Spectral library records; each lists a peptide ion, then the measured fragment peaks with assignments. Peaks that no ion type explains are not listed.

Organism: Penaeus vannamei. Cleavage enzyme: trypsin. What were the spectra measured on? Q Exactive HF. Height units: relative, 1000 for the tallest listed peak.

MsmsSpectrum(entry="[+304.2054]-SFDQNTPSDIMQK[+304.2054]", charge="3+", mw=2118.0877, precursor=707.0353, m_z=np.array([104.053, 157.097, 185.092, 216.098, 282.108, 300.119, 392.240, 451.313, 539.308, 561.361, 561.809, 562.348, 579.372, 654.334, 710.412, 782.394, 823.494, 896.435, 938.534, 969.482, 979.470, 997.486, 1025.554, 1122.607, 1296.588]), intensity=np.array([107, 110, 114, 114, 246, 606, 283, 1000, 195, 152, 129, 378, 375, 551, 618, 396, 102, 508, 95, 96, 184, 429, 93, 289, 225]), ann=["imm(M)", "internal PS-CO", "internal PS", "internal NT", "internal PSD-H2O", "internal PSD", "b1", "y1", "b2", "y2-H2O", "y7^2", "y2-NH3", "y2", "b3", "y3", "b4", "y4", "b5", "y5", "a6", "b6-H2O", "b6", "y6", "y7", "b9"])
Probability correct: 0.99